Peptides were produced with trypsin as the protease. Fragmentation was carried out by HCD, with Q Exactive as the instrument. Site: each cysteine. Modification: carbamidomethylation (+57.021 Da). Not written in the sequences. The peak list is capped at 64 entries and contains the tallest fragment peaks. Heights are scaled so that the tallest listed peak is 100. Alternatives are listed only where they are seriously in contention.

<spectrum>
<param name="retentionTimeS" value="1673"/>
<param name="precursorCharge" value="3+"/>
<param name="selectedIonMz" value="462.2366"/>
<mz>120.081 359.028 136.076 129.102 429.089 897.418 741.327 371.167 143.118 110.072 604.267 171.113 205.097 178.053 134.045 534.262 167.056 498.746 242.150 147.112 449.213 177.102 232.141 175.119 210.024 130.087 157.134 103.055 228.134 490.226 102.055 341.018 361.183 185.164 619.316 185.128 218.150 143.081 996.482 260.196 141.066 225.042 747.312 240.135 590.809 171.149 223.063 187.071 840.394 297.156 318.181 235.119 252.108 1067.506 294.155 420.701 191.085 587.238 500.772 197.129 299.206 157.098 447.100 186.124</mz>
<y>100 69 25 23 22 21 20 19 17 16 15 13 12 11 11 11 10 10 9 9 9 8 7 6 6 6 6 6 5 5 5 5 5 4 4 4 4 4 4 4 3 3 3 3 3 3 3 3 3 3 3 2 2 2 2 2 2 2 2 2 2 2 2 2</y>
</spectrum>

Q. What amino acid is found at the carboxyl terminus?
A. R, that is, arginine.

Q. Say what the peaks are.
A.
175.119  y1 +R
232.141  y2 +G
361.183  y3 +E
490.226  y4 +E
604.267  y5 +N
741.327  y6 +H
371.167  y6++
840.394  y7 +V
420.701  y7++
897.418  y8 +G
449.213  y8++
996.482  y9 +V
498.746  y9++
534.262  y10++ +A
590.809  y11++ +L
619.316  y12++ +G
205.097  b2 +FG
318.181  b3 +L
587.238  y5-NH3
177.102  a2
129.102  int. VG-CO
143.118  int. GL-CO
157.098  int. VG
157.134  int. LA-CO
171.113  int. GL
185.128  int. LA
187.071  int. EG
228.134  int. AVG
242.150  int. GLA
252.108  int. HN
294.155  int. GVH
102.055  imm. E
110.072  imm. H
120.081  imm. F

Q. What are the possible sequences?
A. FGLAVGVHNEEGR (prob. 0.99)

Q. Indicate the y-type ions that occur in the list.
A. y1, y2, y3, y4, y5, y6, y7, y8, y9, y10, y11 and y12.

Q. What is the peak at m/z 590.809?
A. m/z 590.809 is labelled y11++, which refers to the last 11 residues (LAVGVHNEEGR), charge 2+.

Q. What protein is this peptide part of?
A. Nitrilase 1 (NIT1, P32961), residues 77 to 89; number of other genes with the same peptide: 7.